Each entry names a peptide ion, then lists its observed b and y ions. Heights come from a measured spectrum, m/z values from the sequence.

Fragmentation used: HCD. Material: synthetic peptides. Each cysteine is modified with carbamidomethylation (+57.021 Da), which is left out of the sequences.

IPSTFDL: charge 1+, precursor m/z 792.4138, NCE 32
- 132.102		1.0 y1
- 211.144		25.0 b2
- 247.129		11.0 y2
- 298.176		16.0 b3
- 394.197		8.0 y3
- 399.224		18.0 b4
- 495.245		5.0 y4
- 546.292		12.0 b5
- 582.277		4.0 y5
- 661.319		40.0 b6
- 679.330		100.0 y6

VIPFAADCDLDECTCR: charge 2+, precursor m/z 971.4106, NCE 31
- 175.119		5.0 y1
- 213.160		8.0 b2
- 310.213		2.0 b3
- 335.150		5.0 y2
- 436.197		6.0 y3
- 528.318		2.0 b5
- 596.228		16.0 y4
- 725.271		30.0 y5
- 743.274		4.0 y12^2
- 816.808		5.0 y13^2
- 840.297		25.0 y6
- 865.334		100.0 y14^2
- 921.876		3.0 y15^2
- 953.382		24.0 y7
- 1068.408		19.0 y8
- 1228.439		35.0 y9
- 1343.466		29.0 y10
- 1414.503		28.0 y11
- 1485.540		26.0 y12
- 1632.609		4.0 y13
- 1729.661		6.0 y14

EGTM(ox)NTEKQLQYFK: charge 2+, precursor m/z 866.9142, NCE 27
- 147.113		37.0 y1
- 294.181		98.0 y2
- 435.154		8.0 b4
- 457.245		100.0 y3
- 585.303		46.0 y4
- 638.796		27.0 b11^2
- 649.841		8.0 y10^2
- 698.387		30.0 y5
- 720.327		39.0 b12^2
- 723.358		35.0 y11^2
- 773.882		33.0 y12^2
- 779.288		22.0 b7
- 793.861		11.0 b13^2
- 802.393		60.0 y13^2
- 954.541		52.0 y7
- 1035.441		8.0 b9
- 1083.583		31.0 y8
- 1148.525		25.0 b10
- 1184.631		36.0 y9
- 1276.584		38.0 b11
- 1298.674		23.0 y10
- 1439.647		11.0 b12

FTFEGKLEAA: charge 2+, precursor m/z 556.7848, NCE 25
- 161.092		18.0 y2
- 249.123		69.0 b2
- 290.135		1.0 y3
- 396.192		3.0 b3
- 403.219		2.0 y4
- 432.727		30.0 y8^2
- 476.742		5.0 b8^2
- 483.251		8.0 y9^2
- 512.261		13.0 b9^2
- 525.234		8.0 b4
- 531.314		3.0 y5
- 588.335		42.0 y6
- 710.351		2.0 b6
- 717.378		36.0 y7
- 823.435		5.0 b7
- 864.446		100.0 y8
- 952.477		19.0 b8
- 965.494		17.0 y9
- 1023.515		6.0 b9

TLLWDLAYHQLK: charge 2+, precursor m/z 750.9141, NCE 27
- 147.113		8.6 y1
- 215.139		91.4 b2
- 260.197		8.6 y2
- 328.223		39.5 b3
- 388.255		11.1 y3
- 494.267		1.2 y8^2
- 514.302		9.9 b4
- 525.314		22.2 y4
- 587.306		38.3 y9^2
- 629.329		11.1 b5
- 643.848		100.0 y10^2
- 688.378		28.4 y5
- 700.390		11.1 y11^2
- 742.413		11.1 b6
- 759.415		37.0 y6
- 813.451		6.2 b7
- 872.499		30.9 y7
- 976.514		2.5 b8
- 987.526		76.6 y8
- 1113.573		3.7 b9
- 1173.605		91.4 y9
- 1241.631		6.2 b10
- 1286.689		40.7 y10
- 1354.715		7.4 b11

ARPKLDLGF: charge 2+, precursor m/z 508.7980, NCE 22
- 166.086		41.0 y1
- 223.108		32.0 y2
- 228.146		41.0 b2
- 336.192		23.0 y3
- 341.206		11.0 b6^2
- 397.748		100.0 b7^2
- 426.259		66.0 b8^2
- 451.219		5.0 y4
- 453.293		10.0 b4
- 566.377		22.0 b5
- 681.404		55.0 b6
- 789.451		41.0 y7
- 794.488		24.0 b7
- 851.510		11.0 b8

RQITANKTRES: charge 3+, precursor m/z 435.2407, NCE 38
- 106.050		18.4 y1
- 250.153		28.6 b4^2
- 285.167		60.2 b2
- 391.194		25.5 y3
- 398.251		35.7 b3
- 492.241		100.0 y4
- 499.299		35.7 b4
- 570.336		39.8 b5
- 620.336		42.8 y5
- 684.379		24.5 b6
- 734.379		32.6 y6
- 805.416		20.4 y7

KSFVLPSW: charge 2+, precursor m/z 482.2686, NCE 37
- 205.097		100.0 y1
- 216.134		11.0 b2
- 292.129		93.0 y2
- 363.203		15.0 b3
- 389.182		65.0 y3
- 462.271		41.0 b4
- 502.266		8.0 y4
- 575.355		73.0 b5
- 672.408		3.0 b6
- 759.440		11.0 b7

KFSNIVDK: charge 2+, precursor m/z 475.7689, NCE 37
- 147.113		51.1 y1
- 262.140		100.0 y2
- 276.171		10.6 b2
- 361.208		61.7 y3
- 363.203		6.4 b3
- 474.292		19.2 y4
- 477.246		12.8 b4
- 588.335		12.8 y5
- 590.330		23.4 b5
- 675.367		68.1 y6
- 689.398		6.4 b6
- 804.425		12.8 b7
- 822.436		78.8 y7

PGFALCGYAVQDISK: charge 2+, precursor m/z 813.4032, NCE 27
- 147.113		11.0 y1
- 155.081		22.0 b2
- 234.145		35.0 y2
- 302.150		47.0 b3
- 347.229		18.0 y3
- 373.187		73.0 b4
- 462.256		18.0 y4
- 486.271		45.0 b5
- 570.771		2.0 y10^2
- 590.314		24.0 y5
- 627.313		5.0 y11^2
- 646.302		25.0 b6
- 689.383		21.0 y6
- 703.323		6.0 b7
- 736.366		5.0 y13^2
- 760.420		30.0 y7
- 764.877		3.0 y14^2
- 866.387		17.0 b8
- 923.483		15.0 y8
- 937.424		19.0 b9
- 980.505		69.0 y9
- 1036.492		19.0 b10
- 1140.535		100.0 y10
- 1164.551		7.0 b11
- 1253.620		50.0 y11
- 1279.578		26.0 b12
- 1324.657		29.0 y12
- 1392.662		12.0 b13
- 1471.725		6.0 y13
- 1479.694		3.0 b14
- 1528.746		8.0 y14

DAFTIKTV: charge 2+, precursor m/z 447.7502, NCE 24
- 118.086		12.0 y1
- 187.071		71.0 b2
- 219.134		17.0 y2
- 281.184		1.0 y5^2
- 334.140		24.0 b3
- 347.229		40.0 y3
- 354.718		80.0 y6^2
- 389.211		1.0 b7^2
- 390.237		2.0 y7^2
- 435.187		16.0 b4
- 460.313		47.0 y4
- 548.271		4.0 b5
- 561.361		100.0 y5
- 708.429		71.0 y6
- 777.414		11.0 b7

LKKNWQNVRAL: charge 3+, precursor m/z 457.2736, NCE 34
- 132.102		5.0 y1
- 203.139		4.0 y2
- 242.186		6.0 b2
- 335.705		8.0 b5^2
- 359.240		25.0 y3
- 370.281		1.0 b3
- 399.735		2.0 b6^2
- 443.748		1.0 y7^2
- 456.756		2.0 b7^2
- 458.309		36.0 y4
- 484.324		4.0 b4
- 564.817		50.0 y9^2
- 572.352		100.0 y5
- 619.859		2.0 b10^2
- 628.865		77.0 y10^2
- 670.404		2.0 b5
- 700.410		32.0 y6
- 886.489		25.0 y7
- 1000.532		42.0 y8
- 1128.627		6.0 y9

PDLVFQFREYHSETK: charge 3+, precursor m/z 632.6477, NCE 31
- 147.113		13.0 y1
- 213.087		100.0 b2
- 248.160		38.0 y2
- 326.171		54.0 b3
- 377.203		6.0 y3
- 425.239		9.0 b4
- 464.235		21.0 y4
- 525.254		2.0 y8^2
- 566.793		1.0 b9^2
- 598.788		8.0 y9^2
- 601.294		7.0 y5
- 648.325		2.0 b10^2
- 662.818		14.0 y10^2
- 700.366		1.0 b6
- 716.854		4.0 b11^2
- 736.352		79.0 y11^2
- 760.370		6.0 b12^2
- 764.357		4.0 y6
- 785.886		54.0 y12^2
- 824.891		7.0 b13^2
- 842.428		65.0 y13^2
- 875.415		3.0 b14^2
- 893.400		3.0 y7
- 899.942		85.0 y14^2
- 1049.501		2.0 y8
- 1132.579		1.0 b9
- 1196.569		4.0 y9
- 1295.642		3.0 b10
- 1324.628		3.0 y10
- 1471.696		3.0 y11

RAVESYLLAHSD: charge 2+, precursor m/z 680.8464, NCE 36
- 221.077		4.0 y2
- 327.214		2.0 b3
- 353.680		2.0 b6^2
- 358.136		42.0 y3
- 410.222		7.0 b7^2
- 429.173		10.0 y4
- 456.257		7.0 b4
- 466.764		3.0 b8^2
- 542.257		3.0 y5
- 543.289		8.0 b5
- 570.812		6.0 b10^2
- 614.328		7.0 b11^2
- 706.352		40.0 b6
- 819.436		67.0 b7
- 932.520		53.0 b8
- 1003.557		100.0 b9